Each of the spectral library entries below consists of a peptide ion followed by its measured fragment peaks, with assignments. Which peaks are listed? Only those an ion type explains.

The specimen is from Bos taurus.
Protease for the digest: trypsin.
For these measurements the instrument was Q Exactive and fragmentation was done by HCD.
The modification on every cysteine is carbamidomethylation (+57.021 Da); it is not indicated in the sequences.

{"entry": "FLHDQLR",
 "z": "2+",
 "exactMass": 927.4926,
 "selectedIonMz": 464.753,
 "peak_list": [[334.68, 100, "y5(2+)"], [668.35, 50, "y5"], [531.29, 40, "y4"], [233.16, 28, "a2"], [175.12, 24, "y1"], [416.26, 18, "y3"], [391.22, 15, "y6(2+)"], [288.20, 7, "y2"]]}
Assignment confidence: 99%

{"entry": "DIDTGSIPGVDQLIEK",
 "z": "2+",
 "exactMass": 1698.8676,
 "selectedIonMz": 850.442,
 "peak_list": [[998.55, 100, "y9"], [571.23, 20, "b6-H2O"], [201.12, 14, "a2"], [229.12, 10, "b2"], [589.25, 9, "b6"], [684.32, 9, "b7-H2O"], [1255.69, 7, "y12"], [445.20, 7, "b4"], [217.08, 6, "DT internal"], [147.11, 6, "y1"], [610.32, 6, "PGVDQL internal"], [215.10, 6, "VD internal"], [1111.64, 5, "y10"], [344.14, 5, "b3"], [702.32, 5, "b7"], [502.21, 4, "b5"], [630.38, 4, "y5"], [980.53, 3, "y9-H2O"], [187.11, 3, "VD-CO internal"], [745.41, 3, "y6"], [242.15, 3, "QL internal"], [901.50, 3, "y8"], [499.78, 3, "y9(2+)"], [369.18, 3, "PGVD internal"]]}
Assignment confidence: 99%

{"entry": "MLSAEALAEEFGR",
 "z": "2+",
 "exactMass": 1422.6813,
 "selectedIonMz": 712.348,
 "peak_list": [[217.14, 100, "a2"], [1179.56, 90, "y11"], [708.33, 65, "y6"], [892.45, 59, "y8"], [1021.50, 39, "y9"], [821.42, 39, "y7"], [245.13, 35, "b2"], [637.30, 31, "y5"], [1092.53, 26, "y10"], [201.12, 22, "LS internal"], [175.12, 19, "y1"], [249.12, 15, "EF-CO internal"], [332.16, 14, "b3"], [379.21, 14, "y3"], [277.12, 12, "EF internal"], [185.13, 11, "AL internal"], [159.08, 11, "SA internal"], [232.14, 9, "y2"], [201.09, 8, "AE internal"], [359.16, 7, "SAEA internal"]]}
Assignment confidence: 99%

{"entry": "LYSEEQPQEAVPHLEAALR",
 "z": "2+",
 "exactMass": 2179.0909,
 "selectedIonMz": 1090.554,
 "peak_list": [[906.52, 100, "y8"], [1430.78, 70, "y13"], [1005.58, 15, "y9"], [426.20, 13, "PQEA internal"], [750.33, 12, "b6"], [1274.59, 12, "b11"], [715.89, 11, "y13(2+)"], [1076.62, 10, "y10"], [430.28, 10, "y4"], [474.18, 9, "SEEQ internal"], [559.32, 9, "y5"], [175.12, 9, "y1"], [672.40, 8, "y6"], [770.92, 7, "y14-H2O(2+)"], [622.27, 7, "b5"], [359.24, 7, "y3"], [346.12, 7, "SEE internal"], [952.48, 6, "y17(2+)"], [1082.05, 6, "precursor-NH3(2+)"], [1205.66, 6, "y11"], [732.32, 6, "b6-H2O"], [604.26, 5, "b5-H2O"], [355.16, 5, "EQP internal"], [844.45, 4, "y15(2+)"], [258.11, 4, "EQ internal"], [288.21, 4, "y2"]]}
Assignment confidence: 99%

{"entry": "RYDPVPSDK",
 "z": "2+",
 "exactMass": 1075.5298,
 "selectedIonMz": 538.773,
 "peak_list": [[435.20, 100, "b3"], [631.32, 97, "b5"], [446.22, 92, "y4"], [147.11, 73, "y1"], [215.10, 42, "y4-NH3(2+)"], [642.35, 34, "y6"], [530.25, 31, "precursor-NH3(2+)"], [930.42, 27, "b8"], [300.12, 20, "PSD internal"], [262.14, 19, "y2"]]}
Assignment confidence: 95%